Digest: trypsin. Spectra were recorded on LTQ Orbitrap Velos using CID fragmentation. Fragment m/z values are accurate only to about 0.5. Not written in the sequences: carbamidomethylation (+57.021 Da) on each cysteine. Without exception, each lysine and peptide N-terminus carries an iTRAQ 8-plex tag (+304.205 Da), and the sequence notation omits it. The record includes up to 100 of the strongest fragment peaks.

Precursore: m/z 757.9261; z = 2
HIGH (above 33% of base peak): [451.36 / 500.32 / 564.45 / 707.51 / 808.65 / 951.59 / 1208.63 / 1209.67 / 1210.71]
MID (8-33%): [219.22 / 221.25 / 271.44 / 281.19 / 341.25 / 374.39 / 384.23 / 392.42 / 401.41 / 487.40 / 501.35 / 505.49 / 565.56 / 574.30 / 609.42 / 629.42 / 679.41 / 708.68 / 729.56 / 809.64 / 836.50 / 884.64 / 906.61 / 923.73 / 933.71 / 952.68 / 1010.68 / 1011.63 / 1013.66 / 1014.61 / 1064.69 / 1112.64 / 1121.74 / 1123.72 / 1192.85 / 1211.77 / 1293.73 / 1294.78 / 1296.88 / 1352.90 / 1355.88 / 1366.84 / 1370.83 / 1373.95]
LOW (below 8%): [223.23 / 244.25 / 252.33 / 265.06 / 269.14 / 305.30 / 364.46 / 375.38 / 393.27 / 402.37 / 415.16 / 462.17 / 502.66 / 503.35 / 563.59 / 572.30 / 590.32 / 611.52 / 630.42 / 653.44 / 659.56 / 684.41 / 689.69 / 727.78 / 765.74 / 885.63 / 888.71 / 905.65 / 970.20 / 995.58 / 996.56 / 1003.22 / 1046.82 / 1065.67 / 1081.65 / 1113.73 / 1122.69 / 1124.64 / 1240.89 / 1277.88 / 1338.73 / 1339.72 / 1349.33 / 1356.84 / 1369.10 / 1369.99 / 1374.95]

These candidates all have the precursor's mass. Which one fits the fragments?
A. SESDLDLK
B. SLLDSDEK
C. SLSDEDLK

Best fit: C
For the b and y ions, the match counts are 8 for A, 6 for B and 14 for C.

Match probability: 99%
Peaks accounted for:
451.36 → y1
679.41 → y3
808.65 → y4
923.73 → y5
1010.68 → y6
1123.72 → y7
392.42 → b1
505.49 → b2
707.51 → b4
836.50 → b5
951.59 → b6
1064.69 → b7
905.65 → y5-H2O
906.61 → y5-NH3
487.40 → b2-H2O
574.30 → b3-H2O
933.71 → b6-H2O
364.46 → a1
564.45 → y2 or a3
393.27 → b1 13C
708.68 → b4 13C
809.64 → y4 13C
952.68 → b6 13C
1011.63 → y6 13C
1065.67 → b7 13C
1124.64 → y7 13C